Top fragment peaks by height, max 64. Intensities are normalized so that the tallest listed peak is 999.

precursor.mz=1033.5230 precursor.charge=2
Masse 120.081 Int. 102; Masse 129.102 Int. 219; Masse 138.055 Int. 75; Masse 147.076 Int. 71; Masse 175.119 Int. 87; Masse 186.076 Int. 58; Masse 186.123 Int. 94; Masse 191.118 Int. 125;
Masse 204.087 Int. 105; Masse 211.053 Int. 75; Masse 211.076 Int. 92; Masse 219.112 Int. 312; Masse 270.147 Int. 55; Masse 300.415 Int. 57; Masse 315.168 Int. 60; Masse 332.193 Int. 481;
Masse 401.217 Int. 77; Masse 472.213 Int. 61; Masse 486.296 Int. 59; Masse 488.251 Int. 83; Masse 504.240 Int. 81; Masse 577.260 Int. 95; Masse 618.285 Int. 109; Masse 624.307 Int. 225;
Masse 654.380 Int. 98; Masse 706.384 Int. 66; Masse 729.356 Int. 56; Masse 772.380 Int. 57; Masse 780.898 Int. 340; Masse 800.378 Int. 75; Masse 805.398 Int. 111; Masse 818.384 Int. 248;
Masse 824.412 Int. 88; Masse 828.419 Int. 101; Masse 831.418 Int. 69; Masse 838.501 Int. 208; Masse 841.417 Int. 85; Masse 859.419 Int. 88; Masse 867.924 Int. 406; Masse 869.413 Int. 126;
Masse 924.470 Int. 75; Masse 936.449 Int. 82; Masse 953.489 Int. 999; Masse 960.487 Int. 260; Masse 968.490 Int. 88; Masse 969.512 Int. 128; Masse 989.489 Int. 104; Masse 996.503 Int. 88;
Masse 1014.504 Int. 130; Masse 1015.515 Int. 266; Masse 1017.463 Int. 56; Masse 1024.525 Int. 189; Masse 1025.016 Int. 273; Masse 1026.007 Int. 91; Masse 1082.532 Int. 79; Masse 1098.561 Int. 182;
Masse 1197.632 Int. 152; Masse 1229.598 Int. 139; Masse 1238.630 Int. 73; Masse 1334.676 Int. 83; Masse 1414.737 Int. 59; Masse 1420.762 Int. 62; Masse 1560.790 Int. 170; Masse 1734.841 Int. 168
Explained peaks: 147.076 -> y1 +Q | 504.240 -> y5 | 618.285 -> y6 +N | 828.419 -> y8 +PI | 1098.561 -> y10 +NR | 1197.632 -> y11 +V | 1334.676 -> y12 +H | 1560.790 -> y14 +PE | 780.898 -> y14++ | 824.412 -> y15++ +S | 924.470 -> y17++ +LS | 219.112 -> b2 +AF | 332.193 -> b3 +L | 869.413 -> b8 | 968.490 -> b9 +V | 1082.532 -> b10 +N | 1238.630 -> b11 +R | 1734.841 -> b16 | 867.924 -> b16++ | 960.487 -> b18++ +GK | 315.168 -> y3-NH3 | 772.380 -> y14-NH3++ | 989.489 -> y18-NH3++ | 401.217 -> b4-H2O | 488.251 -> b5-H2O | 859.419 -> b16-NH3++ | 191.118 -> a2 | 841.417 -> a8 | 1024.525 -> parent-H2O++ | 1025.016 -> parent-NH3++ | 186.123 -> int(GK) | 120.081 -> immonium F
Peptide: AFLSSPEHVNRPINGN(+0.98)GKQ [98%]
PTMs: deamidation on N16; Elemental formula: C89H140N28O29; Theoretical neutral mass: 2065.0341 Da; Error: -1.3 ppm; Cleavages seen: 13 of 18; Observed mass: 2065.031 Da

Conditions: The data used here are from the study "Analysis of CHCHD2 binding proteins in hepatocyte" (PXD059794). The sample is from Mus musculus. The study seeks proteins that bind CHCHD2 in liver cells. Human CHCHD2 was overexpressed in primary mouse hepatocytes by adenovirus, and lysates were immunoprecipitated with an anti-CHCHD2 antibody or with rabbit IgG as a control. Bound proteins were identified by proteomics. Conditions of this sample: material: primary hepatocytes; genotype: overexpression of human CHCHD2 (adenovirus); extract: co-immunoprecipitation eluate. Protein digestion was performed with trypsin. For these measurements the instrument was Q Exactive HF.